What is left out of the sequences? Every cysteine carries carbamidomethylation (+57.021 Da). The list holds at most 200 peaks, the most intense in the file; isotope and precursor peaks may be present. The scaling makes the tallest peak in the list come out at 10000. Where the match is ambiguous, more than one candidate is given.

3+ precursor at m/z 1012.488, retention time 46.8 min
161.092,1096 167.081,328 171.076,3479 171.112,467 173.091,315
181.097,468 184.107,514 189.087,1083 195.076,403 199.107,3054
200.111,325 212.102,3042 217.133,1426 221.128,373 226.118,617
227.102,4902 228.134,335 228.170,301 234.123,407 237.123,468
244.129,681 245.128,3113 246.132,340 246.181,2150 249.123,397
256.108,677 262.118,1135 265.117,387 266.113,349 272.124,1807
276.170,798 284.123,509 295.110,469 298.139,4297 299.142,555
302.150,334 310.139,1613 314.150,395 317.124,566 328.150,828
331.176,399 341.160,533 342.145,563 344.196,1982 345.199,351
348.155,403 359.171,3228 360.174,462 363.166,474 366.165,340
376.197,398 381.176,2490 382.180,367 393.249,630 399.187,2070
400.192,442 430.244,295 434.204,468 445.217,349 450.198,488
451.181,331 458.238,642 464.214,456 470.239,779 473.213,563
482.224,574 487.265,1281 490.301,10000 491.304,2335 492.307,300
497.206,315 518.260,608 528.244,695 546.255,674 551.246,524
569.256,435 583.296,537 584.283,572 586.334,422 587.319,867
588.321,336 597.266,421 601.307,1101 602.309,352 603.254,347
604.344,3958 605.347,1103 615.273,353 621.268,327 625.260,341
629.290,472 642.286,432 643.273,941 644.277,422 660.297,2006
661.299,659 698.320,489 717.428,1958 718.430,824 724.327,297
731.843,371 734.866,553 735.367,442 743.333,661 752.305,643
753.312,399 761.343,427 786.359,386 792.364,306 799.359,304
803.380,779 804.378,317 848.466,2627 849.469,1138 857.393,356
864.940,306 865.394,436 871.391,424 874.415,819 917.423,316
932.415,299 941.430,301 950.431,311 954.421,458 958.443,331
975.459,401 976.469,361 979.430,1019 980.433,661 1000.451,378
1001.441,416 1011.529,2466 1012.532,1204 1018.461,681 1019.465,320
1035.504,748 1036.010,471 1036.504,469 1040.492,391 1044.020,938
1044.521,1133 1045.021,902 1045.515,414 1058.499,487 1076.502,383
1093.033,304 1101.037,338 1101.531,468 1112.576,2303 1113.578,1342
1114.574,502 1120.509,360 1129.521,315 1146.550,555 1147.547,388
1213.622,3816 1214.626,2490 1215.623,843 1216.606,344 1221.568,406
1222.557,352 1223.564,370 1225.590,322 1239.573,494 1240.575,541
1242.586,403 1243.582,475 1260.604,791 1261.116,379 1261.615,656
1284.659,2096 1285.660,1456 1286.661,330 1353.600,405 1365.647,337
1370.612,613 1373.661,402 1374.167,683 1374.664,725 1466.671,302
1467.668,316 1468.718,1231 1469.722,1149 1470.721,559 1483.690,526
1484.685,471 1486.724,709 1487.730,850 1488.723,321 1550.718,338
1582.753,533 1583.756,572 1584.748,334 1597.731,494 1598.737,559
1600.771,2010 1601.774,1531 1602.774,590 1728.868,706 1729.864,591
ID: TSTPEATFNPNFKNW(+15.99)ATTYMINPFVK
Posterior probability: 0.99
Lower-ranked matches: none found
PTMs: oxidation on W15
Calculated monoisotopic mass: 3034.4535 Da
Protein: Porin (Fjoh_1779, A5FJ03)
Species: Flavobacterium johnsoniae
Order taken from the database: T1-S2, P4-E5, A6-F8, P10-F12, T18-Y19, V25-K26
Peak labels:
- a2, 161.09
- b2-H2O, 171.08
- TP-CO internal, 171.11
- AT internal, 173.09
- TP-H2O internal, 181.10
- NP-CO internal, 184.11
- b2, 189.09
- TP internal, 199.11
- TP internal isotope, 200.11
- NP internal, 212.10
- PF-CO internal, 217.13
- TF-CO internal, 221.13
- PE internal, 227.10
- IN internal, 228.13
- y2-H2O, 228.17
- FN-CO internal, 234.12
- TY-CO internal, 237.12
- PF internal, 245.13
- PF internal isotope, 246.13
- y2, 246.18
- TF internal, 249.12
- FN internal, 262.12
- TY internal, 265.12
- b3-H2O, 272.12
- FK internal, 276.17
- YM internal, 295.11
- PEA internal, 298.14
- PEA internal isotope, 299.14
- TPE-H2O internal, 310.14
- NW(+15.99) internal, 317.12
- TPE internal, 328.15
- PFV internal, 344.20
- PFV internal isotope, 345.20
- TTY-H2O internal, 348.16
- FNP internal, 359.17
- FNP internal isotope, 360.17
- TFN internal, 363.17
- TTY internal, 366.17
- y3, 393.25
- TPEA internal, 399.19
- TPEA internal isotope, 400.19
- ATFN internal, 434.20
- KNW(+15.99) internal, 445.22
- NPFV internal, 458.24
- FNPN internal, 473.21
- PNFK internal, 487.27
- y4, 490.30
- y4 isotope, 491.30
- y4 2nd isotope, 492.31
- TTYM internal, 497.21
- PEATF internal, 546.26
- b6-H2O, 569.26
- y5-NH3, 587.32
- y5-NH3 isotope, 588.32
- PNFKN internal, 601.31
- PNFKN internal isotope, 602.31
- y5, 604.34
- y5 isotope, 605.35
- PEATFN internal, 660.30
- PEATFN internal isotope, 661.30
- y6, 717.43
- y6 isotope, 718.43
- y12-H2O(2+), 734.87
- y12-H2O(2+) isotope, 735.37
- PNFKNW(+15.99) internal, 803.38
- PNFKNW(+15.99) internal isotope, 804.38
- y7, 848.47
- y7 isotope, 849.47
- y14(2+), 864.94
- y17-NH3(2+), 1035.50
- y17-NH3(2+) isotope, 1036.01
- y17-NH3(2+) 2nd isotope, 1036.50
- y17(2+), 1044.02
- y17(2+) isotope, 1044.52
- y17(2+) 2nd isotope, 1045.02
- y17(2+) 3rd isotope, 1045.52
- y18(2+), 1101.04
- y18(2+) isotope, 1101.53
- y9, 1112.58
- y9 isotope, 1113.58
- y9 2nd isotope, 1114.57
- y10, 1213.62
- y10 isotope, 1214.63
- y10 2nd isotope, 1215.62
- y21(2+), 1260.60
- y21(2+) isotope, 1261.12
- y21(2+) 2nd isotope, 1261.62
- y11, 1284.66
- y11 isotope, 1285.66
- y11 2nd isotope, 1286.66
- y23(2+), 1373.66
- y23(2+) isotope, 1374.17
- y23(2+) 2nd isotope, 1374.66
- y12-H2O, 1468.72
- y12-H2O isotope, 1469.72
- y12-H2O 2nd isotope, 1470.72
- y12, 1486.72
- y12 isotope, 1487.73
- y12 2nd isotope, 1488.72
- y13-H2O, 1582.75
- y13-NH3, 1583.76
- y13-NH3 isotope, 1584.75
- y13, 1600.77
- y13 isotope, 1601.77
- y13 2nd isotope, 1602.77
- y14, 1728.87
- y14 isotope, 1729.86

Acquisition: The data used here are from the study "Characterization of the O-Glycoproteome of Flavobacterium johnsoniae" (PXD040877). Sample species: Flavobacterium johnsoniae UW101. Sample details: strain: UW101; extract: SDS-PAGE gel bands, trypsin digest. Protease for the digest: trypsin. MS/MS acquired on Orbitrap Fusion Lumos.